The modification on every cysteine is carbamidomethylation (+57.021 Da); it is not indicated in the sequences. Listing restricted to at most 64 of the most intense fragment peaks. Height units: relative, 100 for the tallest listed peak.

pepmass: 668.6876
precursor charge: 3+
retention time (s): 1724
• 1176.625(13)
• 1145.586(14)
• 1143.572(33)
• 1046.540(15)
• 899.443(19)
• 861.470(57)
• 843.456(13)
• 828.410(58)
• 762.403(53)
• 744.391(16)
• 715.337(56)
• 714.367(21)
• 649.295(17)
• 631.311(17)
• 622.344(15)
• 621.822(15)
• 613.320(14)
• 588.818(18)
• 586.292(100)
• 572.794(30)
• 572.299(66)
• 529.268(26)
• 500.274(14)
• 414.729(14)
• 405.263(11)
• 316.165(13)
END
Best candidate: FTLTDAIVPFALEGPQER [90%]
Modifications: none; Formula: C92H142N22O28; Calculated mass: 2003.0364 Da; Backbone bonds with an ion: 8 of 17; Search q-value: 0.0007; Protein: beta-glucosidase (P43SY_005026, A0AAD5QA88); Position in protein: 761-778; Neutral mass: 2003.041 Da; Order taken from the database: F1-I7, P15-R18
What each peak is:
316.17: internal PFA
529.27: y(4)
572.30: y(10)(2+)
586.29: y(5)
613.32: y(11)-NH3(2+)
621.82: y(11)(2+)
631.31: b(6)-H2O
715.34: y(6)
744.39: b(7)-H2O
762.40: b(7)
828.41: y(7)
843.46: b(8)-H2O
861.47: b(8)
899.44: y(8)
1046.54: y(9)
1143.57: y(10)
1176.63: b(11)

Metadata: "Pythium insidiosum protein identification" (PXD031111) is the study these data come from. Species: Pythium sp. PV So7. The study profiles the secreted/extracellular proteome (secretome) of the human and animal pathogenic oomycete Pythium insidiosum, strain Pi-S, a clinical isolate. Cell-free culture filtrates from cultures grown at ambient (25 °C) and body (37 °C) temperature were analysed in duplicate to find temperature-responsive secreted proteins. Cell-free culture filtrate from Sabouraud dextrose broth cultures (7 days), concentrated, separated by SDS-PAGE, gel lanes cut and in-gel trypsin digested; nano-LC C18 (45 min gradient), micrOTOF-Q II data-dependent MS/MS; Mascot search against the Pi-S genome. Experimental condition: strain: Pi-S; material: cell-free culture filtrate; medium: Sabouraud dextrose broth; time: 7 days; treatment: 25 °C (ambient temperature). The digesting enzyme was trypsin. The instrument used was Bruker Daltonics micrOTOF series.